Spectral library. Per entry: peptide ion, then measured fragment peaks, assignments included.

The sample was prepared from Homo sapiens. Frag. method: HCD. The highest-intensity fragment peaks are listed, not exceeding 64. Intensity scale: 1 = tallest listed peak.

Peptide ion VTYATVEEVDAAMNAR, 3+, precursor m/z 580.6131
	(120.081 0.32)
	(129.102 0.16)
	(130.086 0.10)
	(136.076 0.31) (imm Y)
	(143.118 0.05)
	(147.113 0.17)
	(159.078 0.06) (internal DA-CO)
	(159.092 0.20)
	(170.060 0.05)
	(171.149 0.13)
	(173.128 0.22) (a2)
	(175.118 0.23) (y1)
	(183.113 0.13) (b2-H2O)
	(185.164 0.06)
	(187.071 0.11) (internal DA)
	(200.139 0.06)
	(201.123 0.35) (b2)
	(212.103 0.10)
	(213.160 0.12)
	(215.102 0.10) (internal VD)
	(219.113 0.40)
	(229.117 0.06) (internal VE)
	(235.107 0.11) (internal YA)
	(249.126 0.16)
	(254.149 0.10)
	(262.118 0.30)
	(287.175 0.10)
	(290.115 0.17)
	(311.134 0.11)
	(332.196 0.38)
	(346.174 0.05) (b3-H2O)
	(358.159 0.10) (internal VEE)
	(360.196 0.28) (y3)
	(395.171 0.11)
	(400.160 0.09)
	(450.749 0.25)
	(484.221 0.13)
	(491.239 0.66) (y4)
	(500.245 0.06)
	(506.595 0.05)
	(518.262 0.17) (b5-H2O)
	(527.294 0.09)
	(536.274 0.10) (b5)
	(548.279 0.05)
	(562.275 0.66) (y5)
	(564.271 0.16)
	(617.329 0.17) (b6-H2O)
	(630.360 0.05)
	(633.312 0.61) (y6)
	(650.352 0.14)
	(708.334 0.11)
	(734.361 0.24)
	(746.376 0.11) (b7-H2O)
	(748.337 1.00) (y7)
	(754.360 0.15)
	(755.361 0.20)
	(759.393 0.09)
	(763.435 0.10)
	(839.371 0.12)
	(847.406 0.14) (y8)
	(893.420 0.10) (b8)
	(930.501 0.10)
	(976.461 0.05)
	(1105.491 0.11) (y10)
Assignment confidence: very strong

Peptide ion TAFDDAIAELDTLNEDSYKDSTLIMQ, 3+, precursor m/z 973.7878
	(120.081 0.07) (imm F)
	(129.102 0.02)
	(130.050 0.38) (y1-NH3)
	(145.097 0.07) (a2)
	(147.076 0.91) (y1)
	(173.092 0.09) (b2)
	(201.087 0.02) (internal AE)
	(217.136 0.04) (internal IM-CO)
	(230.113 0.02)
	(244.063 0.03)
	(245.131 0.03) (internal IM)
	(261.089 0.09) (y2-NH3)
	(278.116 1.00) (y2)
	(280.113 0.03)
	(300.154 0.03) (internal DAI)
	(302.098 0.04) (internal DDA)
	(314.170 0.02) (internal IAE)
	(320.160 0.03) (b3)
	(341.145 0.02)
	(378.129 0.06) (internal FDD)
	(385.135 0.02)
	(391.200 0.08) (y3)
	(394.207 0.02)
	(415.182 0.03) (internal DDAI)
	(429.197 0.02) (internal AELD)
	(435.186 0.05) (b4)
	(442.275 0.03)
	(449.165 0.08) (internal AFDD)
	(456.172 0.04)
	(520.201 0.04)
	(527.282 0.02)
	(532.202 0.07) (b5-H2O)
	(545.295 0.05)
	(550.213 0.06) (b5)
	(562.249 0.03)
	(569.255 0.03)
	(585.228 0.02)
	(587.267 0.03)
	(603.239 0.16) (b6-H2O)
	(621.250 0.15) (b6)
	(628.342 0.02)
	(633.286 0.04)
	(643.330 0.02)
	(658.379 0.05)
	(689.315 0.03)
	(706.340 0.04) (a7)
	(716.322 0.09) (b7-H2O)
	(734.333 0.13) (b7)
	(743.365 0.02)
	(787.357 0.06) (b8-H2O)
	(805.369 0.06) (b8)
	(833.366 0.02)
	(913.473 0.03)
	(916.403 0.04) (b9-H2O)
	(934.412 0.08) (b9)
	(935.429 0.04)
	(1047.495 0.04) (b10)
	(1135.495 0.03)
	(1141.584 0.02)
	(1153.504 0.04)
	(1162.521 0.03) (b11)
	(1266.581 0.04)
	(1288.651 0.02)
	(1435.718 0.03)
Assignment confidence: very strong

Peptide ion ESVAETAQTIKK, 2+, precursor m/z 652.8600
	(129.104 0.43) (y1-H2O)
	(130.087 0.12) (y1-NH3)
	(147.114 0.41) (y1)
	(159.093 0.07)
	(171.078 0.09)
	(181.062 0.11)
	(199.073 0.52) (b2-H2O)
	(201.089 0.11) (internal AE)
	(216.100 0.37)
	(217.083 0.25) (b2)
	(226.084 0.24)
	(244.095 0.51)
	(258.147 0.36) (internal SVA)
	(270.148 0.08)
	(275.210 0.14) (y2)
	(276.158 0.12)
	(286.143 0.10)
	(298.143 0.59) (b3-H2O)
	(313.029 0.09)
	(316.153 0.12) (b3)
	(355.072 0.53)
	(358.138 0.09)
	(359.031 0.07)
	(369.180 0.11) (b4-H2O)
	(389.243 0.13)
	(408.132 0.12)
	(489.344 0.15) (y4)
	(495.289 0.14) (y9^2)
	(511.722 0.09)
	(531.272 0.36)
	(534.241 0.27)
	(535.819 0.09) (y10-H2O^2)
	(536.253 0.11)
	(544.818 0.09) (y10^2)
	(545.326 0.09)
	(588.839 0.07)
	(592.274 0.09)
	(596.291 0.09)
	(617.400 0.10) (y5)
	(627.272 0.08)
	(634.856 0.08)
	(636.304 0.09)
	(643.855 0.33) (precursor-H2O^2)
	(644.291 0.10)
	(646.384 0.14)
	(649.333 0.10)
	(673.295 0.11)
	(688.445 0.27) (y6)
	(702.866 0.13)
	(706.376 0.09)
	(738.381 0.12)
	(760.375 0.09)
	(761.412 0.46)
	(778.390 0.09)
	(789.491 0.68) (y7)
	(902.482 0.09)
	(916.389 0.11)
	(918.531 0.67) (y8)
	(947.492 0.36)
	(989.573 1.00) (y9)
	(1045.517 0.11)
	(1061.535 0.33)
	(1088.639 0.10) (y10)
	(1158.498 0.08)
Assignment confidence: very strong